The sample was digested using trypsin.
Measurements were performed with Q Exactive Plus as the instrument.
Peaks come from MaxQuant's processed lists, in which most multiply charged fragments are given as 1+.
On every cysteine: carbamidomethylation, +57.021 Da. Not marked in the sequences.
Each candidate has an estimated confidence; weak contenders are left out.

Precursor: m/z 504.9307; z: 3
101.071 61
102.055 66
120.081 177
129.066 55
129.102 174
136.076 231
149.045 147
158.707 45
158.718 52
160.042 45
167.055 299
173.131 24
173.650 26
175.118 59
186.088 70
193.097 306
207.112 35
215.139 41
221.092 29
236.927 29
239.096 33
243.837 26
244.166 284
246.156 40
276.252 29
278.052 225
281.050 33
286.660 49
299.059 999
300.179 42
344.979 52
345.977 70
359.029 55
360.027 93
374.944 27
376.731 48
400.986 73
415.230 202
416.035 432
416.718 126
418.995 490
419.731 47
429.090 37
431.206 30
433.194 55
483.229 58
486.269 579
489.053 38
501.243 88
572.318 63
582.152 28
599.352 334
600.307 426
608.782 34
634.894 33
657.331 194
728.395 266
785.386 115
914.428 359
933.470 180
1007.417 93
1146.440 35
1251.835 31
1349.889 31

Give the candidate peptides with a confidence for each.
GRGETVGQELAGNPK, 0.99

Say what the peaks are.
244.166 y2; 415.230 y4; 486.269 y5; 599.352 y6; 300.179 y6++; 728.395 y7; 501.243 b5; 600.307 b6; 657.331 b7; 785.386 b8; 914.428 b9; 129.102 y1-H2O; 483.229 b5-H2O; 572.318 a6; 101.071 imm(Q); 102.055 imm(E)

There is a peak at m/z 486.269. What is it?
m/z 486.269: y5, the last 5 residues (AGNPK), charge 1+.